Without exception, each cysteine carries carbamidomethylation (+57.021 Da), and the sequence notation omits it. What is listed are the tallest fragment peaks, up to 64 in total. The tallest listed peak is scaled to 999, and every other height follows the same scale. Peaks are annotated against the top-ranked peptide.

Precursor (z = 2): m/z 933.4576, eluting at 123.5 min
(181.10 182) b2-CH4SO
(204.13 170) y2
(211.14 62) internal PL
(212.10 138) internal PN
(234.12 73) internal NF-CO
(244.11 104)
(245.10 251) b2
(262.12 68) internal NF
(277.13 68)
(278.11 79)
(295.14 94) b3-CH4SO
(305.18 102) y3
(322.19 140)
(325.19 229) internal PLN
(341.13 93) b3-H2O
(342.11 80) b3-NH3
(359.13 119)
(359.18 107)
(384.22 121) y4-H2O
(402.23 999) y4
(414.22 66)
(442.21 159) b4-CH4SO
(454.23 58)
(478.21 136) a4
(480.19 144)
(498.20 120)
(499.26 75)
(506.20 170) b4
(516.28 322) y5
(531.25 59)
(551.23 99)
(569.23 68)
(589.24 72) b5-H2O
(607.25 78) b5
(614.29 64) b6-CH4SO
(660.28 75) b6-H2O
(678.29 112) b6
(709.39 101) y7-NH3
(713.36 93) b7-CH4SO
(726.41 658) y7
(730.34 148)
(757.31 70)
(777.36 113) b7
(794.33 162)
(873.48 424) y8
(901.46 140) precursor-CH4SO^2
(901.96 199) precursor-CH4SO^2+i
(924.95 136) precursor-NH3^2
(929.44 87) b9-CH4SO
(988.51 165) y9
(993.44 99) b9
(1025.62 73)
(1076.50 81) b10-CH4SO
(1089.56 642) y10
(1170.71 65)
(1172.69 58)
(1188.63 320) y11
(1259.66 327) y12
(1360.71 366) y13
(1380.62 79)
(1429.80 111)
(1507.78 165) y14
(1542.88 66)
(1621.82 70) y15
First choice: M(+15.99)PNFTAVTDFPLNPTGK
Match confidence: 99%
Competing matches: -
Monoisotopic mass: 1864.9029 Da; Protein: EF-hand domain-containing protein (B9G79_05675, A0A1Z3N6J7); Protein positions: 229-245; Protein's organism: Bdellovibrio bacteriovorus; Measured neutral mass: 1864.901 Da

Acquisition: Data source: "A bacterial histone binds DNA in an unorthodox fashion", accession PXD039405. The digestion used trypsin. How were the ions fragmented? By HCD.